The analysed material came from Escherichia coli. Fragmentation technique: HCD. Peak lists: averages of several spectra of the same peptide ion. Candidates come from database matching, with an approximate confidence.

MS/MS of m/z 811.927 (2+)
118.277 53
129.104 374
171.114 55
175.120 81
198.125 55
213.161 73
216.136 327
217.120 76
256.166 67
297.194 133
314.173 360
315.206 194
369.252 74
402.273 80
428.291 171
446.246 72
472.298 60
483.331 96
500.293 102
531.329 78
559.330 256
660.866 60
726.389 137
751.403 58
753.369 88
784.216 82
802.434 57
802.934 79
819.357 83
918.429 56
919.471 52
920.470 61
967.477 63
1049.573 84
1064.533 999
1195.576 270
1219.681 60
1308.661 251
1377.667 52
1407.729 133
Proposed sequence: SKVLMPSEGYEGVVK [99%]
Chemical formula: C72H119N17O23S
Monoisotopic mass: 1621.8385 Da
Share of listed intensity explained: 70%
Organism: Escherichia coli
Residues whose order the peaks leave open: S1-K2, S7-E8, G9-E11, G12-V13, V14-K15
Peak assignments:
129.104,y(1)-H2O+
198.125,b(2)-H2O+
213.161,internal VL
216.136,b(2)+
256.166,internal GVV
297.194,b(3)-H2O+
315.206,b(3)+
402.273,y(4)+
428.291,b(4)+
472.298,internal KVLM
531.329,a(5)+
559.330,b(5)+
726.389,b(7)-NH3+
751.403,y(7)+
802.934,precursor-H2O++
967.477,y(9)+
1064.533,y(10)+
1195.576,y(11)+
1308.661,y(12)+
1377.667,b(13)+
1407.729,y(13)+